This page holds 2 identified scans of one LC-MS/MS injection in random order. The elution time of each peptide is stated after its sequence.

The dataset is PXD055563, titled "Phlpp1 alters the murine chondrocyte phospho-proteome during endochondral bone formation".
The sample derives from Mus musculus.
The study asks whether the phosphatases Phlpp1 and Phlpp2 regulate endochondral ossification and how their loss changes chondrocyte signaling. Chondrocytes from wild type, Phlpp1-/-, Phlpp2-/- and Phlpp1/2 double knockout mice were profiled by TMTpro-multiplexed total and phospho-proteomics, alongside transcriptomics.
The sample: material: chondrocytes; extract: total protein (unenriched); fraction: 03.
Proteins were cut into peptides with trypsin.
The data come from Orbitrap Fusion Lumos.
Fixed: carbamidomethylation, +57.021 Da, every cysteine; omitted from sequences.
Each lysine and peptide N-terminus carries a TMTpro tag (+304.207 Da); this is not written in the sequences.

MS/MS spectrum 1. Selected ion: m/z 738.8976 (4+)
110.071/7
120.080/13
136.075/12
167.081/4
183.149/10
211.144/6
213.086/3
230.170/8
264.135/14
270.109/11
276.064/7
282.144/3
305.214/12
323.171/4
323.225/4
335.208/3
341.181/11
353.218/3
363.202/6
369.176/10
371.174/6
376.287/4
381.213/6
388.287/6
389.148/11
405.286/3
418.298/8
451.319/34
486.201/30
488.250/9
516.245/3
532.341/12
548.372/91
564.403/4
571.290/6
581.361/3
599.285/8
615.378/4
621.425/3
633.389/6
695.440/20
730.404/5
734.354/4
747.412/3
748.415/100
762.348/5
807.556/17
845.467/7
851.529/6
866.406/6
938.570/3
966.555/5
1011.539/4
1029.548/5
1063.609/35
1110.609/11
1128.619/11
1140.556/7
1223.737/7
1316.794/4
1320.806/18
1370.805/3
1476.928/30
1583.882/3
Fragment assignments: 451.319 (y1 +K) | 548.372 (y2 +P) | 695.440 (y3 +F) | 851.529 (y5 +GV) | 966.555 (y6 +N[+0.9840]) | 1063.609 (y7 +P) | 532.341 (b2 +VQ) | 633.389 (b3 +T) | 748.415 (b4 +D) | 845.467 (b5 +P) | 1029.548 (b7 +PS) | 1128.619 (b8 +V) | 615.378 (b3-18) | 730.404 (b4-18) | 1011.539 (b7-18) | 1110.609 (b8-18) | 376.287 (a1) | 183.149 (internal PI-28) | 211.144 (internal PI) | 213.086 (internal DP) | 264.135 (internal PPS-18) | 270.109 (internal PN[+0.9840]G) | 276.064 (internal CD) | 282.144 (internal PPS) | 369.176 (internal PN[+0.9840]GV) | 371.174 (internal PIC) | 381.213 (internal PPSV) | 389.148 (internal ICD) | 486.201 (internal PICD) | 516.245 (internal PN[+0.9840]GVF) | 599.285 (internal PICDL) | 762.348 (internal PICDLY) | 120.080 (imm. F) | 136.075 (imm. Y) | 305.214 (tag ion)
Candidates:
1) VQTDPPSVPICDLYPN[+0.9840]GVFPK | 99%
RT: 110.0 min

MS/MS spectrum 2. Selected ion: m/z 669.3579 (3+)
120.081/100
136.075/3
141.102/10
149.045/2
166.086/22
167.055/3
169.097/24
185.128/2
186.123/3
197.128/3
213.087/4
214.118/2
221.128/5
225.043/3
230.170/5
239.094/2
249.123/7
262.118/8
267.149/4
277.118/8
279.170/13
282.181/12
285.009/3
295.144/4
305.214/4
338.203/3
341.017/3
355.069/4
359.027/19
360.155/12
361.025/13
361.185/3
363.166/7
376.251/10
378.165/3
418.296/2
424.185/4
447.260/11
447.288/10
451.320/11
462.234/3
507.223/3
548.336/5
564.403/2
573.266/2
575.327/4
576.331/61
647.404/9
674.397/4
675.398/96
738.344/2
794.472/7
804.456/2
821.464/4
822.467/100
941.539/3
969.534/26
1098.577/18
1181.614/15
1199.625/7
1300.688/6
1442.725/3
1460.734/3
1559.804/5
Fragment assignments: 166.086 (y1 +F) | 279.170 (y2 +L) | 447.260 (y4 +PA) | 376.251 (b1 +A) | 447.288 (b2 +A) | 576.331 (b3 +E) | 675.398 (b4 +V) | 822.467 (b5 +F) | 969.534 (b6 +F) | 1098.577 (b7 +E) | 1199.625 (b8 +T) | 1460.734 (b10 +FN) | 1559.804 (b11 +V) | 804.456 (b5-18) | 1181.614 (b8-18) | 1442.725 (b10-18) | 548.336 (a3) | 647.404 (a4) | 794.472 (a5) | 941.539 (a6) | 141.102 (internal PA-28) | 169.097 (internal PA) | 185.128 (internal AL) | 186.123 (internal NV-28) | 197.128 (internal VP) | 214.118 (internal NV) | 221.128 (internal TF-28) | 249.123 (internal TF) | 262.118 (internal FN) | 267.149 (internal FF-28) | 277.118 (internal FE) | 282.181 (internal PAL) | 295.144 (internal FF) | 360.155 (internal FET-18) | 361.185 (internal FNV) | 363.166 (internal TFN) | 378.165 (internal FET) | 424.185 (internal FFE) | 462.234 (internal TFNV) | 120.081 (imm. F) | 305.214 (tag ion)
Candidates:
1) AAEVFFETFNVPALF | 99%
RT: 134.2 min